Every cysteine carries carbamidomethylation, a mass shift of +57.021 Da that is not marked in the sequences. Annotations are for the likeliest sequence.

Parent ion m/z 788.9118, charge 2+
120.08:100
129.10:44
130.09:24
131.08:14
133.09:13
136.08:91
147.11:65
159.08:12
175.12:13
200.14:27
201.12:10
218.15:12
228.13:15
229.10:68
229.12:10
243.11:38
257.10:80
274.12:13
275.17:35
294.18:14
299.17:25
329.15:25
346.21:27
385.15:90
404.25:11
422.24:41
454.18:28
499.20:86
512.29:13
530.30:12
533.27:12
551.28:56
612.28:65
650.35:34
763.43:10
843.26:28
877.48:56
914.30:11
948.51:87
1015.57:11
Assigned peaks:
147.11,y1 +K
218.15,y2 +A
275.17,y3 +G
422.24,y4 +F
551.28,y5 +E
650.35,y6 +V
763.43,y7 +L
877.48,y8 +N
948.51,y9 +A
274.12,b2 +CL
129.10,y1-H2O
130.09,y1-NH3
200.14,y2-H2O
201.12,y2-NH3
533.27,y5-H2O
385.15,b3-NH3
499.20,b4-NH3
612.28,b5-NH3
228.13,int NL
229.12,int VE
243.11,int QN
299.17,int NLA
120.08,imm F
Best match: CLQNLANLVEFGAK [secure]
Mods: only the fixed ones | Precursor mass error: +0.7 ppm | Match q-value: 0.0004 | Neutral mass: 1575.809 Da | Order taken from the database: C1-L2, Q3-L5

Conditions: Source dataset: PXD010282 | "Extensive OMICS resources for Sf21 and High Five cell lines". Organisms in this study: Spodoptera frugiperda and Trichoplusia ni. The sample: strain: Sf21; material: cells; extract: tryptic peptides, high pH reversed-phase prefractionated; method: MaxQuant Andromeda peak list, HCD FTMS. The digestion used trypsin. The software merged each recognised isotope cluster into one peak at charge 1.